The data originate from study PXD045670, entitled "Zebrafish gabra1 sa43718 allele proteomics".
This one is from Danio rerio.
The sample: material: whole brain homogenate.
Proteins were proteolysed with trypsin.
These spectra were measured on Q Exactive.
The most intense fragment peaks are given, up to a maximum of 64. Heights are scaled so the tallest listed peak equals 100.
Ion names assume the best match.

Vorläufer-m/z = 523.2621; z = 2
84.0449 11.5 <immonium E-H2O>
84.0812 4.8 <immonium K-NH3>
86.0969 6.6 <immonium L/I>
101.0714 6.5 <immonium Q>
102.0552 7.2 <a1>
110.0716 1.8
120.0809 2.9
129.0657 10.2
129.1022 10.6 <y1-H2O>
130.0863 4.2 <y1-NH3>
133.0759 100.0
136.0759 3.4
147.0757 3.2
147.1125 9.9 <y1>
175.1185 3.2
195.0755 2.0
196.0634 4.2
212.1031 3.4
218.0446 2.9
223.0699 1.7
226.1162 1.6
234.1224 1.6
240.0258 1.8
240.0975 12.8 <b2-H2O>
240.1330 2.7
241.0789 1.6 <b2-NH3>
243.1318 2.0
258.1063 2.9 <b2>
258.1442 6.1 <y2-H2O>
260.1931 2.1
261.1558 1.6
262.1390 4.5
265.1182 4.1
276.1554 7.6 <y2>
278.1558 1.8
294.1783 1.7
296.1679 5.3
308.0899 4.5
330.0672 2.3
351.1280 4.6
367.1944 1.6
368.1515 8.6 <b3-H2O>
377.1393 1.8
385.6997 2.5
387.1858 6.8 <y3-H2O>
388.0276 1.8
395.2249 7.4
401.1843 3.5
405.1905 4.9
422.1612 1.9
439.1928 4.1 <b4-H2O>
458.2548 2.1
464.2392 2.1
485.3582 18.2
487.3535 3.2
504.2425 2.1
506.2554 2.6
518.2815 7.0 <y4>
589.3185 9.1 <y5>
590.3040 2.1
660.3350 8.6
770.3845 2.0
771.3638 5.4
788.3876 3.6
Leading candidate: EQQAALEEK
Conf.: near certain, 99%
Theoretical neutral mass: 1044.5088 Da | Cleavages seen: 5 of 8 | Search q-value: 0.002 | Source protein: Nucleoprotein TPR (tprb, Q5RI09) | Taxon: Danio rerio | Stretches of unproven order: E1-Q2, Q3-A4, L6-E7